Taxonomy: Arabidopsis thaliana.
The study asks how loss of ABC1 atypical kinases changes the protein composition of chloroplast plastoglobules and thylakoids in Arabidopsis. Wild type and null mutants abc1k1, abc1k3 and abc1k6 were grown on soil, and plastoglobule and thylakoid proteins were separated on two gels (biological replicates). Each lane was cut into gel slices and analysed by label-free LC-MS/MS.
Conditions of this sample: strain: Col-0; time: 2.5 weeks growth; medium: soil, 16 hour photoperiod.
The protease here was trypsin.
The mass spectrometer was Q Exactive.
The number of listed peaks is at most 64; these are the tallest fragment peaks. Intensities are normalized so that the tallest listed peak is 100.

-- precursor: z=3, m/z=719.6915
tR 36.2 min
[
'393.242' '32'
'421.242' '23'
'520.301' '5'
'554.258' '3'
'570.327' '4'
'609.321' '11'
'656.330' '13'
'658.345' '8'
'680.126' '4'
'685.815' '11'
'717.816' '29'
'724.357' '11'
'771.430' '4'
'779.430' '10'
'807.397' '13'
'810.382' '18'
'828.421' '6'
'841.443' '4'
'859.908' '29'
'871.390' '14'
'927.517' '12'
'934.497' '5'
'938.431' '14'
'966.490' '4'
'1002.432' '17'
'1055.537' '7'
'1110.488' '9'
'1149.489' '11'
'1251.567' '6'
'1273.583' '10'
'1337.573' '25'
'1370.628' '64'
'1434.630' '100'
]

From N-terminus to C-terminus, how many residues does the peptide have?
Length: 19 residues.

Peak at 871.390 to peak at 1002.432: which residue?
The step is 131.042; methionine (M) has residue mass 131.040 and matches it.

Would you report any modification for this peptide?
Yes, it carries oxidation on M13.

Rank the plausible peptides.
EPLVVGKPSTFMM[+15.9949]DYLADK
P(correct): 95%

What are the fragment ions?
421.242 -> b4-H2O, 609.321 -> y5, 685.815 -> y12-CH4SO++, 717.816 -> y12++, 724.357 -> y6, 810.382 -> y14++, 859.908 -> y15++, 871.390 -> y7, 938.431 -> y8-CH4SO, 1002.432 -> y8, 1149.489 -> y9, 1273.583 -> y11-CH4SO, 1337.573 -> y11, 1370.628 -> y12-CH4SO, 1434.630 -> y12

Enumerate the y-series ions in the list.
y5, y6, y7, y8, y9, y11, y12, y14 and y15.

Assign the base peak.
The peak at m/z 1434.630 is assigned to y12, which represents the last 12 residues (PSTFMMDYLADK), charge 1+.

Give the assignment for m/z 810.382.
Identity of m/z 810.382: y14++ - the last 14 residues (GKPSTFMMDYLADK), charge 2+.

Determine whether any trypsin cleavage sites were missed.
It has none.